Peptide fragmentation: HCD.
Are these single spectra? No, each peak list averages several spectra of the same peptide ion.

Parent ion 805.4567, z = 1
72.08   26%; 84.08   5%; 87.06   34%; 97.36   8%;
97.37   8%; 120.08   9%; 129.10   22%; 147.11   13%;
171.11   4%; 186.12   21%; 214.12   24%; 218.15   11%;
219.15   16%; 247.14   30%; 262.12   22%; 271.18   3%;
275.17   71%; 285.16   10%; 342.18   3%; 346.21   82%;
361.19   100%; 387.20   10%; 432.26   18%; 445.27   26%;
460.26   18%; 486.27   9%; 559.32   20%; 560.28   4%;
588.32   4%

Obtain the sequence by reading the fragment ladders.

The 1+ precursor at m/z 805.4567 corresponds to a neutral mass of 804.449 Da.

y series read C-terminus first; origin at water plus a proton (19.018):
y1 147.11: +128.09 = K
y2 218.15: +71.04 = A
y3 275.17: +57.02 = G
y4 346.21: +71.04 = A
y5 445.27: +99.06 = V
y6 559.32: +114.05 = N
From the last y ion to the intact peptide (MH+): 246.14 = a gap that may be F + V (this step gives no order)

b fragments, read from the N-terminus, starting with one proton (1.007):
b2 247.14: +246.13 = a gap that may be F + V (this step gives no order)
b3 361.19: +114.05 = N
b4 460.26: +99.07 = V
b ion 588.32: +128.06 = a gap that may be Q, or A + G (this step gives no order)
(MH+ - H2O) less the final b ion: 199.13 = a gap that may be A + K (this step gives no order)

What the steps support is [246.13]NVAGAK; they leave the rest open.

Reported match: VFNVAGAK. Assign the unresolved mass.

VF accounts for the 246.13 gap (calc. 246.137).
The whole peptide comes to 804.449 Da, against 804.449 measured.

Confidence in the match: 99%
Fragment ions: 147.11 = y1; 218.15 = y2; 275.17 = y3; 346.21 = y4; 445.27 = y5; 559.32 = y6; 247.14 = b2; 361.19 = b3; 460.26 = b4; 588.32 = b6; 129.10 = y1-H2O; 219.15 = a2; 432.26 = a4; 171.11 = internal-VA; 186.12 = internal-NV-CO; 214.12 = internal-NV; 262.12 = internal-FN; 285.16 = internal-NVA; 342.18 = internal-NVAG; 72.08 = imm. V; 84.08 = imm. K-NH3; 87.06 = imm. N; 120.08 = imm. F